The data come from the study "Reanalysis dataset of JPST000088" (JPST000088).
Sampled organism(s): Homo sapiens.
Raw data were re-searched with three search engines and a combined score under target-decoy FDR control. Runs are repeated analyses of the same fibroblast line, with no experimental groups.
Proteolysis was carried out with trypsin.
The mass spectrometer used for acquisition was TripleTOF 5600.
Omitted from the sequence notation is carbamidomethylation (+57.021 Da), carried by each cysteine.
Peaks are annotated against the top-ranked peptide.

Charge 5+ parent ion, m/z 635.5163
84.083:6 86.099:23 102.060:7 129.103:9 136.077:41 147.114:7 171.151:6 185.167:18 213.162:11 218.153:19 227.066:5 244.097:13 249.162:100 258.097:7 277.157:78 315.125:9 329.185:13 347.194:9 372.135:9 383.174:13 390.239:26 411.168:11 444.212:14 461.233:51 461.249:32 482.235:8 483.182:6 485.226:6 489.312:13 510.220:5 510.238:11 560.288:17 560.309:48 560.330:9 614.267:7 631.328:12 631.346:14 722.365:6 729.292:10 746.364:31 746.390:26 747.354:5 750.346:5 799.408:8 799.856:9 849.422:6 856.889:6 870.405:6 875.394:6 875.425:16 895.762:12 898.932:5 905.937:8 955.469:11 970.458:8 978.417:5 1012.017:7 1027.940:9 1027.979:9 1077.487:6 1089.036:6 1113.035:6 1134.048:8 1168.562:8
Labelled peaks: 147.114 (y1), 218.153 (y2), 347.194 (y3), 461.233 (y4), 560.309 (y5), 631.346 (y6), 746.364 (y7), 875.425 (y8), 895.762 (y25 3+), 277.157 (b2), 390.239 (b3), 489.312 (b4), 129.103 (y1-H2O), 329.185 (y3-H2O), 444.212 (y4-NH3), 249.162 (a2), 185.167 (internal IV-CO), 213.162 (internal IV), 244.097 (internal NE), 372.135 (internal PCGG), 411.168 (internal TDGH), 614.267 (internal PCGGLE), 84.083 (immonium K-NH3), 86.099 (immonium L/I), 136.077 (immonium Y)
Proposed sequence: YLIVVTDGHPLEGYKEPCGGLEDAVNEAK (high)
Calculated mass: 3172.5387 Da; Mass error: +2.0 ppm; Share of listed intensity explained: 64%; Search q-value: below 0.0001; Protein: Collagen alpha-1(VI) chain (COL6A1, P12109); Residues: 152-180; Protein's organism: Homo sapiens; Observed mass: 3172.545 Da; Stretches of unproven order: Y1-L2, V5-L21